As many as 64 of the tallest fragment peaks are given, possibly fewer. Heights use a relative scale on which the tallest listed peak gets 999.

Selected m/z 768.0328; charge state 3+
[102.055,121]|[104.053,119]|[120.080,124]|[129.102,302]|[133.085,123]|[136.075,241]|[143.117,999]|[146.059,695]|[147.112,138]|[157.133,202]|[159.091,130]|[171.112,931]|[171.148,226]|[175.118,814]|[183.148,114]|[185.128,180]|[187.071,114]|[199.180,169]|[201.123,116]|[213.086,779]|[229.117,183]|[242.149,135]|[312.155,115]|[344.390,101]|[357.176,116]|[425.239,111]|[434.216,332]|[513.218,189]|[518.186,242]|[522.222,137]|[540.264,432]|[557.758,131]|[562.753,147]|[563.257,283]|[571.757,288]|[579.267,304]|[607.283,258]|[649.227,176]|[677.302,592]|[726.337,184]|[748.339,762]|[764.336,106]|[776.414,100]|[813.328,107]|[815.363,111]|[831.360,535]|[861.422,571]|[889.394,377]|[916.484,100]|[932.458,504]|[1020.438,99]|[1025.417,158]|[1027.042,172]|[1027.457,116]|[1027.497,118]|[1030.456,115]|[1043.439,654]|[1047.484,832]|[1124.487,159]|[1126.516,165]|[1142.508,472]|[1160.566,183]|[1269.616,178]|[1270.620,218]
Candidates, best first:
1) W[Oxidation]DRDELPDVIDALANEMQR (65%)
Fragment ions:
[102.055,121] immonium E|[104.053,119] immonium M|[120.080,124] unassigned|[129.102,302] unassigned|[133.085,123] unassigned|[136.075,241] unassigned|[143.117,999] unassigned|[146.059,695] unassigned|[147.112,138] unassigned|[157.133,202] internal AL-CO|[159.091,130] immonium W|[171.112,931] unassigned|[171.148,226] unassigned|[175.118,814] y1|[183.148,114] unassigned|[185.128,180] internal AL|[187.071,114] internal DA|[199.180,169] unassigned|[201.123,116] internal ID-CO|[213.086,779] internal PD|[229.117,183] internal ID|[242.149,135] unassigned|[312.155,115] internal PDV|[344.390,101] unassigned|[357.176,116] unassigned|[425.239,111] internal LPDV|[434.216,332] y3|[513.218,189] b8-H2O++|[518.186,242] unassigned|[522.222,137] b8++|[540.264,432] internal PDVID|[557.758,131] unassigned|[562.753,147] b9-H2O++|[563.257,283] y4|[571.757,288] b9++|[579.267,304] unassigned|[607.283,258] unassigned|[649.227,176] unassigned|[677.302,592] y5|[726.337,184] unassigned|[748.339,762] y6|[764.336,106] unassigned|[776.414,100] unassigned|[813.328,107] unassigned|[815.363,111] unassigned|[831.360,535] b6|[861.422,571] y7|[889.394,377] unassigned|[916.484,100] unassigned|[932.458,504] y8|[1020.438,99] unassigned|[1025.417,158] unassigned|[1027.042,172] unassigned|[1027.457,116] unassigned|[1027.497,118] unassigned|[1030.456,115] y9-NH3|[1043.439,654] b8|[1047.484,832] y9|[1124.487,159] b9-H2O|[1126.516,165] unassigned|[1142.508,472] b9|[1160.566,183] y10|[1269.616,178] unassigned|[1270.620,218] unassigned

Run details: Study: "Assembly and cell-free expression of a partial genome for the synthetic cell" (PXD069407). Sample conditions: material: cell-free expression reaction (PURE system); time: 16 h at 37 °C; extract: tryptic digest. Proteolysis: trypsin. Data acquired on Q Exactive.